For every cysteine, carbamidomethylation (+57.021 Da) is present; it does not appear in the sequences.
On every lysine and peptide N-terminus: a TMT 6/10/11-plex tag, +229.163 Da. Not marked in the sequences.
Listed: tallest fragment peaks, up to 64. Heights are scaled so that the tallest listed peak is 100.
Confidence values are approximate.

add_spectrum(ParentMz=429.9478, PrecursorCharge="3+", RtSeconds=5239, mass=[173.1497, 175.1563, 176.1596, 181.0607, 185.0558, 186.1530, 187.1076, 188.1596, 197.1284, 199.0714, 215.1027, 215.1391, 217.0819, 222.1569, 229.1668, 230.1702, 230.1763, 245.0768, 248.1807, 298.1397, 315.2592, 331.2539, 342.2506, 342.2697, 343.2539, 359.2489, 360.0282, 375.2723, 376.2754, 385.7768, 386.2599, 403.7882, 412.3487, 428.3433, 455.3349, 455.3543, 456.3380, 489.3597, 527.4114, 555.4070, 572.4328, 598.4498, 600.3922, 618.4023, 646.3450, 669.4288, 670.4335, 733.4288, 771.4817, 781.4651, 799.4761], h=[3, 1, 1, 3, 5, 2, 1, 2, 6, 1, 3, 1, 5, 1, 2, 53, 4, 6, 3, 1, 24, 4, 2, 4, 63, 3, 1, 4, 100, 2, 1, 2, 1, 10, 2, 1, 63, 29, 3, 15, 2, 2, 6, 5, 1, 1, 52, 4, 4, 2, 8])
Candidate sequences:
- IIVDELK, secure
Modified residues: only the fixed ones | Formula: C54[13C]8H108N10[15N]2O16 | Monoisotopic mass: 1286.8215 Da | Precursor mass error: +0.0 ppm | Matched intensity: 87% | From protein: Small ribosomal subunit protein RACK1 (RACK1, P63244) | Position in protein: 265-271 | Taxon: Homo sapiens | Neutral mass: 1286.822 Da | Residues the ladder does not order: none
Fragment ions:
- y_1, 376.2754
- b_2, 456.3380
- b_1, 343.2539
- intact tag, 230.1702
- b_4, 670.4335
- y_2, 489.3597
- a_1, 315.2592
- b_3, 555.4070
- a_2, 428.3433
- b_5, 799.4761
- y_3-H2O, 600.3922
- internal DE, 245.0768
- y_3, 618.4023
- internal DE-CO, 217.0819
- a_5, 771.4817
- y_4, 733.4288
- y_1-NH3, 359.2489
- internal VD, 215.1027
- a_3, 527.4114
- b_5-H2O, 781.4651
- internal VD-CO, 187.1076

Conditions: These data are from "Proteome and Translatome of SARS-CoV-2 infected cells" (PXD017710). Sample from Homo sapiens. Conditions of this sample: run type: fraction series; material: cells; fraction: 4. The digestion used trypsin. Acquisition details: instrument Q Exactive HF, fragmentation HCD.